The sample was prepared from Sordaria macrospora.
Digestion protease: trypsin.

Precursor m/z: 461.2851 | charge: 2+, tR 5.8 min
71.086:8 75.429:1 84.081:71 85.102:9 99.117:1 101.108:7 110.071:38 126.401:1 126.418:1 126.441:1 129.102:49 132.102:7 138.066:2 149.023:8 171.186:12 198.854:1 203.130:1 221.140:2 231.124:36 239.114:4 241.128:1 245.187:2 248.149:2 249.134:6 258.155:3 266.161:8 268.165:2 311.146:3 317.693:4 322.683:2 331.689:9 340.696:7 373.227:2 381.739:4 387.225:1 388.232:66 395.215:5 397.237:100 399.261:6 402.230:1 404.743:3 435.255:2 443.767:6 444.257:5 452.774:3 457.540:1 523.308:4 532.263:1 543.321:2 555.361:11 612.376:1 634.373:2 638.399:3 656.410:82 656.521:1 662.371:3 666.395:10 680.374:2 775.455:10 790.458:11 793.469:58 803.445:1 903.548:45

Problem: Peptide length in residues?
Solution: It contains 8 residues.

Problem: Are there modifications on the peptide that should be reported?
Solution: No, none to report.

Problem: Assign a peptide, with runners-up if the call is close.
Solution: KHTRPGLL (0.99)

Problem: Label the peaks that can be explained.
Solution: y1 +L at 132.10, y2 +L at 245.19, y4 +PG at 399.26, y5 +R at 555.36, y6 +T at 656.41, y7 +H at 793.47, y7 2+ at 397.24, b2 +KH at 266.16, b4 +TR at 523.31, y6-H2O at 638.40, y7-H2O at 775.46, y7-H2O 2+ at 388.23, b2-H2O at 248.15, b2-NH3 at 249.13, b7-NH3 2+ at 387.23, a1 at 101.11, precursor-NH3 2+ at 452.77, int HT at 239.11, int TR at 258.16, int PGL at 268.17, int HTR at 395.22, Imm-K-NH3 at 84.08, Imm-H at 110.07